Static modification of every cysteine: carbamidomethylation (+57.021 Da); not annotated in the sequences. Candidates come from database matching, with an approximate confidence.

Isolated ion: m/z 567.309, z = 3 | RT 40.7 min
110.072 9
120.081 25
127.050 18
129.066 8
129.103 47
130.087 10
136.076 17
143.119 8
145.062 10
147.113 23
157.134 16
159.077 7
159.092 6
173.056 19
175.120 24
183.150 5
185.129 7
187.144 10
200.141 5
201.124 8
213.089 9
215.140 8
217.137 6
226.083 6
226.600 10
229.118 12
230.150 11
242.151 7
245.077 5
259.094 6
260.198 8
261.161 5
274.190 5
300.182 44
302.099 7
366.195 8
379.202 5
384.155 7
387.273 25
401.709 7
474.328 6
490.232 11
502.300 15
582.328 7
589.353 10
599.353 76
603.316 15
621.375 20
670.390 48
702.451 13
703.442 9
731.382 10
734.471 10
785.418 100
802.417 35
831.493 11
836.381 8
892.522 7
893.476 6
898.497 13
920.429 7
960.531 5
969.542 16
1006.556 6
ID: TKEMIQAIDAPDIVR
Estimated confidence: 99%
PTMs: none; Formula: C73H126N20O24S; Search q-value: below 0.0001; Precursor neutral mass: 1698.905 Da
Annotation:
| m/z | ion |
|---|---|
| 157.134 | internal AI-CO |
| 175.120 | y1+ |
| 185.129 | internal AI |
| 201.124 | internal ID-CO |
| 213.089 | internal PD |
| 229.118 | internal ID |
| 230.150 | b2+ |
| 242.151 | internal IQ |
| 274.190 | y2+ |
| 300.182 | y5++ |
| 366.195 | b6++ |
| 387.273 | y3+ |
| 401.709 | b7++ |
| 490.232 | b4+ |
| 502.300 | y4+ |
| 582.328 | y5-NH3+ |
| 599.353 | y5+ |
| 603.316 | b5+ |
| 670.390 | y6+ |
| 731.382 | b6+ |
| 785.418 | y7+ |
| 802.417 | b7+ |
| 898.497 | y8+ |
| 969.542 | y9+ |

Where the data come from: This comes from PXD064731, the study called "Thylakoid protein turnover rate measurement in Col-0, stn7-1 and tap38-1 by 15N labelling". Derived from Arabidopsis thaliana. Enzymatic digestion was performed using trypsin. The measurements used Orbitrap Exploris 240 as the mass spectrometer and HCD for fragmentation.